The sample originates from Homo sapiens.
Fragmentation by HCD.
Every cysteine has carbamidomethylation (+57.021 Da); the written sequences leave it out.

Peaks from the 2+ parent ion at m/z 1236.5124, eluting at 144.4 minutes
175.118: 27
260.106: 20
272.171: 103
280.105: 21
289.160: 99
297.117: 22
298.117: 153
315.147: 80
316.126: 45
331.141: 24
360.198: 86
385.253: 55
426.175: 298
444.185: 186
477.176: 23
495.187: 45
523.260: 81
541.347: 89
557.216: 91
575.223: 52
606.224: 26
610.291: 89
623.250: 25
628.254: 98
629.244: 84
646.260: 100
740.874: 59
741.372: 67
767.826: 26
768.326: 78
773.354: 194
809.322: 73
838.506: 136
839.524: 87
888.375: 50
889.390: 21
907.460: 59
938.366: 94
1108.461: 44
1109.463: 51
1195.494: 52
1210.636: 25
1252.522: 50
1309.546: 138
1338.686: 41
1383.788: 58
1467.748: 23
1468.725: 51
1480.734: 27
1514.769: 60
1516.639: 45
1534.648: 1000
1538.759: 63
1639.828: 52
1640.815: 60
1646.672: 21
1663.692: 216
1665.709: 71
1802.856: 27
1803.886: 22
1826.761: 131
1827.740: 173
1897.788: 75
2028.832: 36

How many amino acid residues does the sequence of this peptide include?
22 residues long.

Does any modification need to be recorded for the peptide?
Modifications to report: none.

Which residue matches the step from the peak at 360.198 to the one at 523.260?
The spacing comes out at 163.062. That corresponds to tyrosine (Y), residue mass 163.063.

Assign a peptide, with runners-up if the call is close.
EWQMAYEPQGGSGYDYSYAGGR
Match confidence: 0.99

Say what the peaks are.
175.118 y1+; 260.106 internal QM; 289.160 y3+; 298.117 b2-H2O+; 316.126 b2+; 331.141 internal QMA; 360.198 y4+; 426.175 b3-H2O+; 444.185 b3+; 495.187 internal MAYE; 523.260 y5+; 557.216 b4-H2O+; 575.223 b4+; 610.291 y6+; 628.254 b5-H2O+; 646.260 b5+; 767.826 y15++; 773.354 y7+; 809.322 b6+; 888.375 y8+; 938.366 b7+; 1108.461 y10+; 1109.463 y10+ isotope; 1195.494 y11+; 1252.522 y12+; 1309.546 y13+; 1516.639 y15-H2O+; 1534.648 y15+; 1646.672 y16-NH3+; 1663.692 y16+; 1826.761 y17+; 1897.788 y18+; 2028.832 y19+

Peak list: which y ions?
y1, y3, y4, y5, y6, y7, y8, y10, y11, y12, y13, y15, y16, y17, y18 and y19.

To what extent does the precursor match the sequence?
The calculated m/z equals 1236.5135; accordingly, the error equals -0.9 ppm.